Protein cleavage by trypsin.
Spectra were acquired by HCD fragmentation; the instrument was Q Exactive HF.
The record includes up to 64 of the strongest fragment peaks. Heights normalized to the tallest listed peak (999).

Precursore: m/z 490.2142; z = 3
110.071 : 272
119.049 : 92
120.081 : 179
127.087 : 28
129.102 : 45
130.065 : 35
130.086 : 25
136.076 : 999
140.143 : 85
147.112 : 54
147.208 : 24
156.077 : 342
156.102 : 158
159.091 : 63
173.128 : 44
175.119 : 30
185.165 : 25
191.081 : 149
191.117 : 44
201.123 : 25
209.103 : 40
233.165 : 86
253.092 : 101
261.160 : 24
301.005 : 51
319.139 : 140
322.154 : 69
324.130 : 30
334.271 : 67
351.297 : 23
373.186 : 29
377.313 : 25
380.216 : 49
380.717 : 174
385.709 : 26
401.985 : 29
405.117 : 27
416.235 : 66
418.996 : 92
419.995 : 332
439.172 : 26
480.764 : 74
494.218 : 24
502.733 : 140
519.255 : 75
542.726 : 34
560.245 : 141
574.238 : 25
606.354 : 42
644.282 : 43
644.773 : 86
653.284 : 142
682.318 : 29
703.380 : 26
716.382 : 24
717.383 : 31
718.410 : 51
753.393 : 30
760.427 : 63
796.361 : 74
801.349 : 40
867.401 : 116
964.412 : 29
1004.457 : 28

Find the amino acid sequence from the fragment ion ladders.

The neutral mass is 1467.621 Da for the 3+ precursor at m/z 490.2142.

The y series goes from the C-terminus, and its starting value is water plus a proton (19.018):
y1 156.077: +137.059 = H
y2 319.139: +163.062 = Y
y? 519.255: +200.116 = tentatively L/I + S, or T + V, order unknown
y? 682.318: +163.063 = Y
y? 796.361: +114.043 = N
y? 867.401: +71.040 = A
y? 1004.457: +137.056 = H
Interval from the last y ion to the full peptide (MH+): 464.17 = a gap that this step does not resolve

These steps get as far as [464.17 Da]HANY[200.116 Da]YH, leaving the gaps open.

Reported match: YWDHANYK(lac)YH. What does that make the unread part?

464.17 = YWD (calculated 464.170)
200.116 = K(lac) (calculated 200.116)
The peptide's calculated mass is 1467.621 Da.

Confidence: 90%
Assignments: 110.071 (imm. H) | 136.076 (imm. Y) | 156.077 (y1) | 159.091 (imm. W) | 209.103 (internal-HA) | 253.092 (internal-DH) | 319.139 (y2) | 322.154 (a2) | 324.130 (internal-DHA) | 439.172 (internal-WDH) | 494.218 (y7-NH3++) | 502.733 (y7++) | 519.255 (y3) | 560.245 (y8++) | 644.282 (y9-H2O++) | 644.773 (y9-NH3++) | 653.284 (y9++) | 682.318 (y4) | 796.361 (y5) | 867.401 (y6) | 1004.457 (y7)